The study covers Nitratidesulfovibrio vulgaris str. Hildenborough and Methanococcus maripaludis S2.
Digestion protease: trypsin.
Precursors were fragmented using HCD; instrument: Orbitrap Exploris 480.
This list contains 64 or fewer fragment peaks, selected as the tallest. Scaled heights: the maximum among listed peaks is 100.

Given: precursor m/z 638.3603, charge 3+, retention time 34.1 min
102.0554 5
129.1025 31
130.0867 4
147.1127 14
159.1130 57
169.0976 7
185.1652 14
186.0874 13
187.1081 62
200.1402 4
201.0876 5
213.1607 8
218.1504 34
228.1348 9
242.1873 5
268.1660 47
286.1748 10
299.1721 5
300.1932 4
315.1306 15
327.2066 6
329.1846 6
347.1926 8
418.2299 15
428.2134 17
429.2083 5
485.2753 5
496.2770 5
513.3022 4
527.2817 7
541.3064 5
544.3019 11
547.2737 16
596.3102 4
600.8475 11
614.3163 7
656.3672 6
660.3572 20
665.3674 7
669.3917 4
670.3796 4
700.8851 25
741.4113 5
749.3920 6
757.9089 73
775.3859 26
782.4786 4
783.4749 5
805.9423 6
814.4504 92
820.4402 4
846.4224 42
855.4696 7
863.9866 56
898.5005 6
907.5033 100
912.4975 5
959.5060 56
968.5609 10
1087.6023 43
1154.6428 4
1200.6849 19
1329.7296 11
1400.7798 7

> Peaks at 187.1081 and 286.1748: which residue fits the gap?
Gap 99.0667: valine (V), residue mass 99.0684.

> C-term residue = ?
Lysine, written K.

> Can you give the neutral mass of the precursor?
1912.059 Da, which is the difference m/z − 1.00728 multiplied by 3.

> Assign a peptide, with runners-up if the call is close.
VSVLNAEIKLADIEAEAK
Match probability: 99%

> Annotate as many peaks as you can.
147.11,y1
218.15,y2
347.19,y3
418.23,y4
547.27,y5
660.36,y6
775.39,y7
846.42,y8
959.51,y9
1087.60,y10
544.30,y10²⁺
1200.68,y11
600.85,y11²⁺
1329.73,y12
665.37,y12²⁺
700.89,y13²⁺
757.91,y14²⁺
814.45,y15²⁺
863.99,y16²⁺
907.50,y17²⁺
187.11,b2
286.17,b3
513.30,b5
129.10,y1-H2O
130.09,y1-NH3
200.14,y2-H2O
329.18,y3-H2O
656.37,y12-H2O²⁺
749.39,y14-NH3²⁺
805.94,y15-NH3²⁺
855.47,y16-NH3²⁺
898.50,y17-H2O²⁺
169.10,b2-H2O
268.17,b3-H2O
496.28,b5-NH3
159.11,a2
185.17,internal-VL-CO
186.09,internal-NA
201.09,internal-AE
213.16,internal-VL
228.13,internal-LN
242.19,internal-IK
299.17,internal-LNA
300.19,internal-SVL
315.13,internal-NAE
428.21,internal-LNAE
102.06,immonium E

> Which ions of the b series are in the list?
b2, b3 and b5.

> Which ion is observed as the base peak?
The identity of the m/z 907.5033 peak is y17²⁺: the last 17 residues (SVLNAEIKLADIEAEAK), charge 2+.

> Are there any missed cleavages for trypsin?
1 skipped, after K9.

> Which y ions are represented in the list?
y1, y2, y3, y4, y5, y6, y7, y8, y9, y10, y11, y12, y13, y14, y15, y16 and y17.